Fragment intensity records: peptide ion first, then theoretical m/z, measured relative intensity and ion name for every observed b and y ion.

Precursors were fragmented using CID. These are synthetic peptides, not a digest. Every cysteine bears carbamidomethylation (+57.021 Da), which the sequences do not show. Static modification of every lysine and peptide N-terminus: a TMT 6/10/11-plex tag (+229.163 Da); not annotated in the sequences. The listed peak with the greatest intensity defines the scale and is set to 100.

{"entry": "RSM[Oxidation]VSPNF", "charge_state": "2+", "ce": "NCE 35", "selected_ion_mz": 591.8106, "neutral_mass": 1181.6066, "m_z": [280.129, 360.207, 377.182, 386.271, 403.723, 452.250, 464.214, 473.303, 509.271, 563.282, 620.339, 719.407, 797.350, 806.439, 1017.535], "height": [12, 27, 88, 13, 23, 6, 35, 10, 100, 6, 6, 19, 2, 60, 8], "label": ["y2", "b4++", "y3", "b1", "b5++", "b6++", "y4", "b2", "b7++", "y5", "b3", "b4", "y7", "b5", "b7"]}

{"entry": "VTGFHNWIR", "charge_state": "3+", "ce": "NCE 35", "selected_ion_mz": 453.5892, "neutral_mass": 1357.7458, "m_z": [175.119, 288.203, 329.239, 363.196, 386.221, 430.286, 436.730, 443.243, 474.282, 487.308, 515.765, 536.282, 588.325, 592.824, 634.376, 725.384, 771.435], "height": [10, 8, 2, 56, 41, 2, 4, 36, 37, 23, 6, 15, 100, 7, 91, 8, 2], "label": ["y1", "y2", "b1", "y5++", "b5++", "b2", "y6++", "b6++", "y3", "b3", "y8++", "b7++", "y4", "b8++", "b4", "y5", "b5"]}

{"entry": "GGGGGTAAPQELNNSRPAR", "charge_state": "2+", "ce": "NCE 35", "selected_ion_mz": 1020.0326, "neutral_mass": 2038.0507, "m_z": [343.209, 344.213, 401.235, 458.256, 515.278, 586.342, 616.325, 641.337, 676.855, 687.362, 700.385, 758.399, 762.898, 791.408, 814.428, 819.919, 848.430, 848.932, 876.940, 897.458, 927.512, 932.977, 983.511, 1112.553, 1225.637, 1281.666, 1339.680, 1352.703, 1423.740, 1453.723, 1540.755, 1696.856, 1864.946], "height": [15, 4, 4, 4, 12, 12, 27, 15, 4, 62, 4, 85, 8, 12, 8, 8, 27, 23, 8, 12, 42, 100, 15, 58, 12, 23, 23, 12, 4, 12, 4, 23, 15], "label": ["y3", "b2", "b3", "b4", "b5", "y5", "b6", "y11++", "y12++", "b7", "y6", "b8", "y14++", "y15++", "y7", "y16++", "y17++", "b16++", "y18++", "b17++", "y8", "b18++", "b10", "b11", "b12", "y11", "b13", "y12", "y13", "b14", "b15", "b16", "b18"]}

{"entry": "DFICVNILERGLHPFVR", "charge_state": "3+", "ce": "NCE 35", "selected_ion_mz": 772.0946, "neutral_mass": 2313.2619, "m_z": [274.187, 328.187, 345.197, 384.729, 413.240, 421.256, 491.291, 492.266, 518.309, 555.812, 605.350, 612.354, 655.367, 668.896, 725.917, 745.405, 765.380, 825.473, 830.458, 855.467, 864.449, 898.988, 912.009, 947.514, 978.492, 985.543, 1021.048, 1070.582, 1091.576, 1204.660, 1333.702, 1659.909], "height": [1, 5, 19, 4, 3, 4, 49, 13, 37, 7, 23, 4, 13, 4, 8, 35, 8, 27, 33, 20, 9, 100, 23, 3, 21, 68, 25, 59, 11, 5, 11, 3], "label": ["y2", "y5++", "b1", "y6++", "y7++", "y3", "y8++", "b2", "y4", "y9++", "b3", "y10++", "y5", "y11++", "y12++", "b10++", "b4", "y7", "b12++", "y14++", "b5", "b13++", "y15++", "b14++", "b6", "y16++", "b15++", "b16++", "b7", "b8", "b9", "b12"]}

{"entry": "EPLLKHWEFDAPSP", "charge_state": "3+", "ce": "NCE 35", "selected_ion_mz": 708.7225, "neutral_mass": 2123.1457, "m_z": [300.155, 359.213, 371.193, 520.349, 588.879, 633.288, 682.434, 746.440, 819.974, 877.488, 883.477, 913.006, 948.410, 1005.048], "height": [5, 1, 2, 3, 6, 1, 7, 8, 7, 39, 1, 100, 1, 12], "label": ["y3", "b1", "y4", "b5++", "b6++", "y6", "b4", "b8++", "b9++", "b10++", "y13++", "b11++", "y8", "b13++"]}

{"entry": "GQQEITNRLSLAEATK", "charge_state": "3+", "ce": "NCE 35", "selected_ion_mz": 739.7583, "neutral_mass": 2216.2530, "m_z": [287.192, 376.276, 415.250, 477.323, 543.309, 548.361, 578.817, 609.374, 635.359, 666.396, 672.351, 677.403, 678.875, 716.920, 748.440, 770.936, 773.462, 785.435, 835.457, 837.983, 861.524, 870.976, 886.483, 902.012, 921.500, 948.556, 966.042, 1000.526, 1061.640], "height": [8, 32, 13, 29, 21, 82, 29, 8, 11, 11, 66, 47, 34, 29, 34, 37, 82, 53, 100, 18, 24, 32, 24, 29, 11, 32, 16, 18, 24], "label": ["b1", "y1", "b2", "y2", "b3", "y3", "b8++", "y9++", "b9++", "y10++", "b4", "y4", "b10++", "y11++", "y5", "b12++", "y12++", "b5", "b13++", "y13++", "y6", "b14++", "b6", "y14++", "b15++", "y7", "y15++", "b7", "y8"]}

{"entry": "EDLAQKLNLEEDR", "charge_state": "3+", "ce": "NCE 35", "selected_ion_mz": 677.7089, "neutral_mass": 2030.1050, "m_z": [290.146, 331.161, 359.213, 419.188, 474.240, 548.231, 572.342, 587.324, 623.354, 628.884, 658.361, 661.315, 685.906, 687.383, 722.901, 742.448, 775.358, 779.444, 786.419, 806.969, 836.957, 871.490, 888.442, 929.004], "height": [15, 2, 4, 8, 33, 3, 14, 5, 3, 10, 13, 3, 19, 6, 6, 16, 4, 28, 4, 21, 6, 58, 4, 100], "label": ["y2", "y5++", "b1", "y3", "b2", "y4", "b6++", "b3", "y8++", "b7++", "b4", "y5", "b8++", "y9++", "y10++", "b9++", "y6", "y11++", "b5", "b10++", "y12++", "b11++", "y7", "b12++"]}

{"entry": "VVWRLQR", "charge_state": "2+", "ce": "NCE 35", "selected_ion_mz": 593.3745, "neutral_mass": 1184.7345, "m_z": [175.119, 303.178, 329.239, 385.747, 416.262, 428.307, 429.259, 442.289, 506.319, 572.363, 614.386, 758.442, 770.487, 857.510, 883.572, 1011.630], "height": [7, 3, 23, 17, 11, 22, 7, 8, 38, 100, 8, 10, 8, 16, 5, 44], "label": ["y1", "y2", "b1", "b4++", "y3", "b2", "y6++", "b5++", "b6++", "y4", "b3", "y5", "b4", "y6", "b5", "b6"]}

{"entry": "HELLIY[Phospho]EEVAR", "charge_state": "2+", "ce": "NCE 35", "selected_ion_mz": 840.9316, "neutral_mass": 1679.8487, "m_z": [246.156, 345.224, 367.229, 418.266, 474.267, 496.272, 536.757, 539.780, 593.299, 603.310, 604.302, 609.356, 657.821, 668.823, 718.357, 722.440, 753.876, 835.524, 846.339, 959.423, 1072.507, 1078.554, 1185.592, 1207.596, 1314.634, 1336.639, 1435.707, 1506.744], "height": [3, 20, 40, 3, 49, 75, 2, 11, 2, 14, 18, 79, 5, 28, 11, 100, 8, 1, 12, 52, 83, 20, 83, 40, 19, 31, 22, 33], "label": ["y2", "y3", "b1", "b5++", "y4", "b2", "y8++", "b6++", "y9++", "y5", "b7++", "b3", "y10++", "b8++", "b9++", "b4", "b10++", "b5", "y6", "y7", "y8", "b6", "y9", "b7", "y10", "b8", "b9", "b10"]}

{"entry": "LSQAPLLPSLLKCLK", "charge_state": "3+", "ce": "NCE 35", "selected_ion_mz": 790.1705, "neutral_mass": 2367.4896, "m_z": [245.184, 325.199, 343.254, 376.276, 430.286, 489.360, 503.828, 558.345, 560.370, 616.912, 629.382, 649.390, 660.428, 708.954, 726.435, 765.496, 822.038, 839.519, 860.560, 870.565, 906.083, 940.576, 952.603, 970.113, 997.118, 1006.648, 1013.629, 1049.656, 1119.732, 1136.688, 1232.817, 1249.772, 1319.849, 1362.856, 1416.901, 1529.985, 1740.122], "height": [2, 1, 52, 57, 13, 22, 10, 41, 18, 12, 66, 41, 15, 86, 22, 27, 8, 34, 31, 100, 34, 16, 47, 5, 19, 24, 38, 3, 13, 5, 5, 2, 4, 3, 37, 2, 3], "label": ["y2++", "y3++", "b1", "y1", "b2", "y2", "y4++", "b3", "y5++", "y6++", "b4", "y3", "y7++", "y8++", "b5", "y9++", "y10++", "b6", "b12++", "y11++", "y12++", "b13++", "b7", "y13++", "b14++", "y4", "y14++", "b8", "y5", "b9", "y6", "b10", "y7", "b11", "y8", "y9", "y11"]}